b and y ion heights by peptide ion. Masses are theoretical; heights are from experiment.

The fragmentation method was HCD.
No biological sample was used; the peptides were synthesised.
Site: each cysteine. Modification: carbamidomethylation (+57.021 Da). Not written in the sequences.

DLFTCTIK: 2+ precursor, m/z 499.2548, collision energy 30
769.391 [1.00] "y6"
622.323 [0.63] "y5"
229.118 [0.38] "b2"
521.275 [0.24] "y4"
147.113 [0.16] "y1"
385.199 [0.12] "y6^2+"
361.245 [0.10] "y3"
376.187 [0.09] "b3"
260.197 [0.08] "y2"

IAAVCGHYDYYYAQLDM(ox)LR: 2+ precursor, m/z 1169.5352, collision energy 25
992.422 [1.00] "y15^2+"
1077.475 [0.90] "y17^2+"
1025.508 [0.59] "y8"
1041.956 [0.41] "y16^2+"
1150.499 [0.33] "b10"
709.345 [0.33] "b7"
1466.662 [0.31] "y11"
872.408 [0.31] "b8"
1112.993 [0.27] "y18^2+"
1629.725 [0.24] "y12"
883.896 [0.24] "y13^2+"
862.445 [0.23] "y7"
1313.562 [0.22] "b11"
1351.635 [0.22] "y10"
663.349 [0.21] "y5"
987.435 [0.20] "b9"
435.238 [0.19] "y3"
256.166 [0.18] "b3"

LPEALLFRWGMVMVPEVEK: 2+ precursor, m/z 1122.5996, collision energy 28
601.319 [1.00] "y5"
1643.880 [0.41] "b14"
822.444 [0.11] "b14^2+"
375.224 [0.11] "y3"
700.388 [0.11] "y6"
1413.771 [0.11] "b12"
831.428 [0.10] "y7"
772.909 [0.10] "b13^2+"
707.389 [0.09] "b12^2+"
953.010 [0.08] "y16^2+"
276.155 [0.08] "y2"
1544.812 [0.07] "b13"
940.561 [0.05] "b8"
1314.703 [0.04] "b11"
147.113 [0.04] "y1"
637.392 [0.04] "b6"
935.491 [0.04] "b16^2+"
930.496 [0.04] "y8"
1304.638 [0.04] "y11"
1066.058 [0.02] "y18^2+"
524.308 [0.02] "b5"
1049.547 [0.02] "b18^2+"
1017.531 [0.02] "y17^2+"
985.026 [0.02] "b17^2+"
1126.641 [0.02] "b9"
1061.537 [0.02] "y9"
411.224 [0.01] "b4"
340.187 [0.01] "b3"

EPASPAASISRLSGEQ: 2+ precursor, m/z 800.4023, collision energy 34
1215.633 [1.00] "y12"
1047.543 [0.47] "y10"
976.506 [0.44] "y9"
1118.580 [0.23] "y11"
776.390 [0.21] "y7"
147.076 [0.21] "y1"
1302.665 [0.18] "y13"
889.474 [0.13] "y8"
1373.702 [0.11] "y14"
608.320 [0.09] "y12^2+"
385.172 [0.06] "b4"
298.140 [0.05] "b3"
227.103 [0.05] "b2"
689.358 [0.05] "y6"
420.173 [0.02] "y4"
727.368 [0.02] "b15^2+"
333.140 [0.02] "y3"
533.257 [0.02] "y5"
276.119 [0.01] "y2"
735.881 [0.01] "y15^2+"
1453.728 [0.01] "b15"
651.836 [0.01] "y13^2+"
624.299 [0.01] "b7"
1180.632 [0.01] "b12"
1267.664 [0.01] "b13"
1324.686 [0.01] "b14"
553.262 [0.01] "b6"

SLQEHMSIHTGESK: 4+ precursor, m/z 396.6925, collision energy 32
234.145 [1.00] "y2"
147.113 [0.80] "y1"
521.257 [0.68] "y5"
420.209 [0.54] "y4"
658.315 [0.33] "y6"
201.123 [0.30] "b2"
563.769 [0.29] "y10^2+"
858.432 [0.25] "y8"
329.661 [0.24] "y6^2+"
989.472 [0.15] "y9"
495.240 [0.13] "y9^2+"
450.875 [0.12] "b12^3+"
261.132 [0.09] "y5^2+"
628.290 [0.08] "y11^2+"
376.182 [0.08] "y10^3+"
429.719 [0.08] "y8^2+"
726.324 [0.06] "b6"
386.203 [0.05] "y7^2+"

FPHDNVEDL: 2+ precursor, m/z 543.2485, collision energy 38
132.102 [1.00] "y1"
247.129 [0.56] "y2"
611.257 [0.38] "b5"
710.326 [0.26] "b6"
382.187 [0.14] "b3"
497.214 [0.13] "b4"
839.368 [0.11] "b7"
306.132 [0.09] "b5^2+"
954.395 [0.05] "b8"
245.128 [0.04] "b2"
421.188 [0.04] "y7^2+"

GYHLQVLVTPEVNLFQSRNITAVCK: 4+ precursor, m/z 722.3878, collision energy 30
938.491 [1.00] "y16^2+"
625.996 [0.73] "y16^3+"
698.362 [0.52] "b6"
811.446 [0.47] "b7"
307.143 [0.45] "y2"
825.443 [0.33] "y14^2+"
775.909 [0.32] "y13^2+"
910.515 [0.30] "b8"
662.346 [0.24] "y11^2+"
599.294 [0.22] "b5"
406.227 [0.21] "b7^2+"
989.015 [0.20] "y17^2+"
506.285 [0.18] "b9^2+"
889.965 [0.17] "y15^2+"
659.679 [0.17] "y17^3+"
1011.562 [0.15] "b9"
358.151 [0.13] "b3"
718.888 [0.13] "y12^2+"
578.297 [0.12] "y5"
471.235 [0.09] "b4"
477.249 [0.08] "y4"
1038.549 [0.08] "y18^2+"
147.113 [0.08] "y1"
588.811 [0.07] "y10^2+"
455.761 [0.07] "b8^2+"
136.075 [0.05] "imm. Y"
349.685 [0.05] "b6^2+"
524.782 [0.04] "y9^2+"
1323.684 [0.03] "y11"
1176.615 [0.03] "y10"
1048.557 [0.03] "y9"
805.424 [0.02] "y7"
619.332 [0.02] "b11^2+"
300.150 [0.02] "b5^2+"
1237.658 [0.01] "b11"
481.266 [0.01] "y8^2+"
770.418 [0.01] "b20^3+"
350.190 [0.01] "y9^3+"

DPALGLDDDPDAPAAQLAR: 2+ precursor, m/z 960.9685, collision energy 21
1009.543 [1.00] "y10"
726.426 [0.81] "y7"
1524.729 [0.70] "y15"
912.395 [0.68] "b9"
284.124 [0.66] "b3"
1354.623 [0.55] "y13"
397.208 [0.54] "b4"
567.314 [0.52] "b6"
819.410 [0.47] "y16^2+"
1195.511 [0.38] "b12"
454.230 [0.31] "b5"
1124.569 [0.25] "y11"
682.341 [0.23] "b7"
1239.596 [0.23] "y12"
854.929 [0.20] "y17^2+"
797.463 [0.18] "y8"
487.299 [0.17] "y4"
1467.707 [0.15] "y14"
359.240 [0.15] "y3"
762.868 [0.15] "y15^2+"
903.455 [0.13] "y18^2+"
175.119 [0.12] "y1"
558.336 [0.11] "y5"
246.156 [0.10] "y2"
1434.638 [0.08] "b15"
213.087 [0.07] "b2"
1637.813 [0.07] "y16"
1562.697 [0.05] "b16"
1675.781 [0.04] "b17"
734.357 [0.03] "y14^2+"